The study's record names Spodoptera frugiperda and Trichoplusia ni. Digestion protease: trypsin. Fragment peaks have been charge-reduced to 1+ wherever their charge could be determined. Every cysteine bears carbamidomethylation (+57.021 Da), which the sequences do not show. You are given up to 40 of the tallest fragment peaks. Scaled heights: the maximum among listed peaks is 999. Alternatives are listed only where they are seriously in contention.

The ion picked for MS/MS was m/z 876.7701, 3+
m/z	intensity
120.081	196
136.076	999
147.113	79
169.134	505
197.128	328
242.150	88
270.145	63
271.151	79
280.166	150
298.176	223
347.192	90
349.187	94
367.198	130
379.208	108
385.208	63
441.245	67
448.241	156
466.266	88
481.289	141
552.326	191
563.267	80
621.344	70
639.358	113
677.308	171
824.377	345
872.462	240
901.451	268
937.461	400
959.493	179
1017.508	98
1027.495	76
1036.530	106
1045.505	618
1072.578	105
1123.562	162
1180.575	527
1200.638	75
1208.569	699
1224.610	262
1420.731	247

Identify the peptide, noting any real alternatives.
RNPIASFDSGYPVTSVLFNDTAEK (high)

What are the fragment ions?
120.08 imm. F
136.08 imm. Y
147.11 y1
169.13 internal PV-CO
197.13 internal PV
271.15 b2
280.17 internal PVT-H2O
298.18 internal PVT
347.19 y3
385.21 b7-NH3++
448.24 y4
481.29 b4
552.33 b5
563.27 y5
621.34 b6-H2O
639.36 b6
677.31 y6
824.38 y7
901.45 b8
937.46 y8
1017.51 a10
1027.50 b10-H2O
1036.53 y9
1045.51 b10
1123.56 y10
1180.58 a11
1208.57 b11
1224.61 y11
1420.73 y13

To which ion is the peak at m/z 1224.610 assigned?
The peak at m/z 1224.610 is y11: the last 11 residues (TSVLFNDTAEK), charge 1+.